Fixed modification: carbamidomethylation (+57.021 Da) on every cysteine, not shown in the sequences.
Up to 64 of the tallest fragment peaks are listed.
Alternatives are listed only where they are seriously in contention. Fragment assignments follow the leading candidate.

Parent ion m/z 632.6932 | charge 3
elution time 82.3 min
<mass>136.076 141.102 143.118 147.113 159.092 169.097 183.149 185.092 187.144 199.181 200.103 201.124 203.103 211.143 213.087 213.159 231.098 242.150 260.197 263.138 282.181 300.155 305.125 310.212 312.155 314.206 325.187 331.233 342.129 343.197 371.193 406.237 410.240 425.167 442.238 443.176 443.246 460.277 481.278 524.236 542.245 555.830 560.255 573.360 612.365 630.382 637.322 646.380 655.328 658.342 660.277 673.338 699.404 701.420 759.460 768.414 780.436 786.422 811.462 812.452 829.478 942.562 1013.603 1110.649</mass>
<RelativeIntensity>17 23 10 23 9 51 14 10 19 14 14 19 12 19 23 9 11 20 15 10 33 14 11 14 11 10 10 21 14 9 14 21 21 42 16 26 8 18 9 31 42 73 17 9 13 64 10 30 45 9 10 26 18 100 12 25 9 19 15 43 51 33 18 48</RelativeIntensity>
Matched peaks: 147.113 -> y1, 260.197 -> y2, 331.233 -> y3, 460.277 -> y4, 573.360 -> y5, 630.382 -> y6, 701.420 -> y7, 829.478 -> y8, 942.562 -> y9, 1013.603 -> y10, 1110.649 -> y11, 555.830 -> y11++, 612.365 -> y12++, 231.098 -> b2, 560.255 -> b5, 673.338 -> b6, 786.422 -> b7, 314.206 -> y3-NH3, 443.246 -> y4-NH3, 811.462 -> y8-H2O, 812.452 -> y8-NH3, 406.237 -> y8-H2O++, 213.087 -> b2-H2O, 342.129 -> b3-H2O, 443.176 -> b4-H2O, 542.245 -> b5-H2O, 655.328 -> b6-H2O, 768.414 -> b7-H2O, 203.103 -> a2, 141.102 -> int. PA-CO, 169.097 -> int. PA, 183.149 -> int. LP-CO, 200.103 -> int. QA, 201.124 -> int. TV, 211.143 -> int. LP, 213.159 -> int. VL, 242.150 -> int. IQ, 282.181 -> int. LPA, 300.155 -> int. GLE, 371.193 -> int. AGLE, 410.240 -> int. PAIQ, 481.278 -> int. PAIQA
Possible identities:
  ETETVLLPAIQAGLEALK, firm
Molecular formula: C85H146N20O28
Calculated mass: 1895.0615 Da
Mass error: -2.0 ppm
Share of listed intensity explained: 77%
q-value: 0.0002
Protein match: Protein transport protein Sec24C (PSYICH_LOCUS13853, A0A9P0GGX3)
Neutral mass: 1895.058 Da
Residues whose order the peaks leave open: E1-T2, E3-V5

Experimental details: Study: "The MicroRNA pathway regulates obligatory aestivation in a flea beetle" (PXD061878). This one is from Psylliodes chrysocephalus. The proteins had been digested by trypsin. The fragmentation method was HCD, and the measurements were made on Q Exactive.